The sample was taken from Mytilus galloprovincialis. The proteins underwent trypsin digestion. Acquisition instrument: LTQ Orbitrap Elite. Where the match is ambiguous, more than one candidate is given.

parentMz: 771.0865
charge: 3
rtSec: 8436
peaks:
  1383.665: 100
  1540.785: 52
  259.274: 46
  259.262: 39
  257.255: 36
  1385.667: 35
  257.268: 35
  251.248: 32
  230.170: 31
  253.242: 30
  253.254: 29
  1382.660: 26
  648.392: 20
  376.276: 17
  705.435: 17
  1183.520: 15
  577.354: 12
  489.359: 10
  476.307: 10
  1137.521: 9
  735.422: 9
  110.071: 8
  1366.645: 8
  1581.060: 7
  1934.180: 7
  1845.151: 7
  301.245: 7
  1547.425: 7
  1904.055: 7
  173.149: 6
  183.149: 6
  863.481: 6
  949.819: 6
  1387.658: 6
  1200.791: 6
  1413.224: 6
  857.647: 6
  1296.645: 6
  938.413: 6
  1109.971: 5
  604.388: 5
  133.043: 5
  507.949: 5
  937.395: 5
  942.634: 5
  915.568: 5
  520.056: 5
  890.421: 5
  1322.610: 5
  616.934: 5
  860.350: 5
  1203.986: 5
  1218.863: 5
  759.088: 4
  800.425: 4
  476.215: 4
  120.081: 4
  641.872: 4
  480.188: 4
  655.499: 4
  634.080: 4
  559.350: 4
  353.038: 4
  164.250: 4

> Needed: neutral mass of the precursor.
Evaluating 3 × (m/z − 1.00728) gives 2310.238 Da.

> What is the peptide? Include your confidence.
(+229.16)-VFTASQETSDTPLTDLK(+229.16)
Confidence in the match: confident, 99%

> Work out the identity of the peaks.
* 120.081 = immonium F
* 230.170 = tag ion
* 301.245 = a1
* 376.276 = y1
* 476.307 = b2
* 489.359 = y2
* 559.350 = b3-H2O
* 577.354 = b3
* 604.388 = y3
* 648.392 = b4
* 705.435 = y4
* 735.422 = b5
* 863.481 = b6
* 915.568 = y6

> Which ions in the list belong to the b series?
b2, b3, b4, b5 and b6.

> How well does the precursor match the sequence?
With a calculated m/z of 771.0860, the error comes to +0.7 ppm.

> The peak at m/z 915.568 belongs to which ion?
That peak, m/z 915.568, is y6: the last 6 residues (PLTDLK), charge 1+.